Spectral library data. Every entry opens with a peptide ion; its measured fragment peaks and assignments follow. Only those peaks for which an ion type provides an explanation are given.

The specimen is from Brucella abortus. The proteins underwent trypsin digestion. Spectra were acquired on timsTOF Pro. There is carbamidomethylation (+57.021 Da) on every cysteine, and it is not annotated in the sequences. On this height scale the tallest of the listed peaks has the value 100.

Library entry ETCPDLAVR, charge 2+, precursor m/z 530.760
• m/z 258.0907 intensité 3 (CP internal)
• m/z 274.1859 intensité 6 (y2)
• m/z 345.2215 intensité 15 (y3)
• m/z 373.1180 intensité 10 (b3-H2O)
• m/z 406.7069 intensité 3 (y7-H2O 2+)
• m/z 407.2021 intensité 3 (y7-NH3 2+)
• m/z 458.3027 intensité 5 (y4)
• m/z 573.3354 intensité 11 (y5)
• m/z 652.3854 intensité 6 (y6-H2O)
• m/z 670.3876 intensité 100 (y6)
• m/z 698.2755 intensité 3 (b6-H2O)
• m/z 830.4213 intensité 26 (y7)
Estimated confidence: 99%

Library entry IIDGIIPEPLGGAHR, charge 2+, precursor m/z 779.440
• m/z 286.1375 intensité 6 (IDG internal)
• m/z 312.1760 intensité 5 (y2)
• m/z 342.1965 intensité 4 (b3)
• m/z 371.2281 intensité 6 (a4)
• m/z 381.2476 intensité 2 (GIIP internal)
• m/z 399.2247 intensité 53 (b4)
• m/z 484.3146 intensité 24 (a5)
• m/z 497.2622 intensité 3 (y5)
• m/z 512.3084 intensité 60 (b5)
• m/z 523.7907 intensité 2 (y10 2+)
• m/z 597.3939 intensité 7 (a6)
• m/z 608.8404 intensité 2 (y12 2+)
• m/z 625.3868 intensité 5 (b6)
• m/z 690.3713 intensité 4 (y7-NH3)
• m/z 707.3931 intensité 14 (y7)
• m/z 836.4405 intensité 2 (y8)
• m/z 916.4589 intensité 2 (y9-NH3)
• m/z 933.4901 intensité 100 (y9)
• m/z 1046.5704 intensité 9 (y10)
• m/z 1557.8682 intensité 34 (precursor)
Estimated confidence: 99%

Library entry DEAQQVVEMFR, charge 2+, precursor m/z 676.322
• m/z 245.0779 intensité 22 (b2)
• m/z 322.1917 intensité 13 (y2)
• m/z 427.1437 intensité 11 (b4-NH3)
• m/z 453.2309 intensité 28 (y3)
• m/z 572.2329 intensité 27 (b5)
• m/z 582.2725 intensité 75 (y4)
• m/z 654.2637 intensité 14 (b6-NH3)
• m/z 671.2968 intensité 15 (b6)
• m/z 681.3373 intensité 100 (y5)
• m/z 780.4065 intensité 67 (y6)
• m/z 890.4619 intensité 9 (y7-H2O)
• m/z 891.4281 intensité 13 (y7-NH3)
• m/z 908.4716 intensité 30 (y7)
• m/z 1036.5406 intensité 11 (y8)
Estimated confidence: 99%